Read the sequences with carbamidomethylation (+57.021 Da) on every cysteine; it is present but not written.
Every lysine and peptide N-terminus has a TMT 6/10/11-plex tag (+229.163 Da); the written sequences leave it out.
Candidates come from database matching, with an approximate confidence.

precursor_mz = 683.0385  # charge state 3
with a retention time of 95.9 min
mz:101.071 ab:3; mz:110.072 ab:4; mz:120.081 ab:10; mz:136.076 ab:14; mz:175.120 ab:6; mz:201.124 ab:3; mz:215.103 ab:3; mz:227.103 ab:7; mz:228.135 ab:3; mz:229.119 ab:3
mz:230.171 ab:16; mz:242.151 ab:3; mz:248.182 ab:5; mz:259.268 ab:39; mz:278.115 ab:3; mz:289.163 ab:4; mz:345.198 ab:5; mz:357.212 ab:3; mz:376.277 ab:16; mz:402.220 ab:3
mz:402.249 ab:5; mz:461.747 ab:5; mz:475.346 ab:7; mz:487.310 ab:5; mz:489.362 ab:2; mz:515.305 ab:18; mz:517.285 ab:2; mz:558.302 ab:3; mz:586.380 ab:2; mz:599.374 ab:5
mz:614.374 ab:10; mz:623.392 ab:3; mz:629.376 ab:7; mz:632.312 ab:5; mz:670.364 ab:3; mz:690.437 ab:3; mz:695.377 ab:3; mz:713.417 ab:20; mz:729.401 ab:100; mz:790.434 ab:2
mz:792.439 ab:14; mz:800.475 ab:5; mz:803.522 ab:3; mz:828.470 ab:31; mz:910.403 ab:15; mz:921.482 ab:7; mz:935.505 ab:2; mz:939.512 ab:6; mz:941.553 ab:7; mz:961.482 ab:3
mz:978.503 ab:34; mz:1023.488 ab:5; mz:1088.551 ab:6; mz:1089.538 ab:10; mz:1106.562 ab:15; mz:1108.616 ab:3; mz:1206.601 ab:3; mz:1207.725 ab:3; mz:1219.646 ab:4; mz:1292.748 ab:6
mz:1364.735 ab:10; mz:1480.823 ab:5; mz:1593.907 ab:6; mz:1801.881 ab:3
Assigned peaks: 729.401 b5 | 978.503 y8 | 828.470 b6 | 515.305 b3 | 230.171 intact tag | 1106.562 y9 | 136.076 imm. Y | 792.439 y6 | 614.374 b4 | 1089.538 y9-17 | 941.553 b7 | 629.376 y5 | 921.482 y7 | 175.120 y1 | 1088.551 y9-18 | 487.310 a3 | 402.249 y3 | 345.198 b1 | 800.475 a6 | 1219.646 y10 | 289.163 y2 | 278.115 YN internal | 1108.616 b9-18 | 402.220 b2 | 215.103 VD internal | 101.071 imm. Q | 242.151 LQ internal | 961.482 y8-17 | 228.135 NL internal | 586.380 a4
Putative peptide: DGLVDVLQGEYNLLNR (99%)
Formula: C87[13C]4H148N23[15N]O29
Precursor mass error: -0.6 ppm
Explained intensity: 61%
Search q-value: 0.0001
Species: Bacillus subtilis

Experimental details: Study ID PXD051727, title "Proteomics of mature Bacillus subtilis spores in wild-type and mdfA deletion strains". This one is from Bacillus subtilis PY79. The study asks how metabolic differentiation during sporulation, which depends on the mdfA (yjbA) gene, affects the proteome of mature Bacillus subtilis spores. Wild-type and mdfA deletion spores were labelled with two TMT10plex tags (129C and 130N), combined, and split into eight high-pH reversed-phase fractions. Sample details: strain: PY79; material: mature spores; extract: high pH reversed-phase peptide fraction; fraction: 4. The sample was digested using trypsin. What were the spectra measured on? Orbitrap Fusion.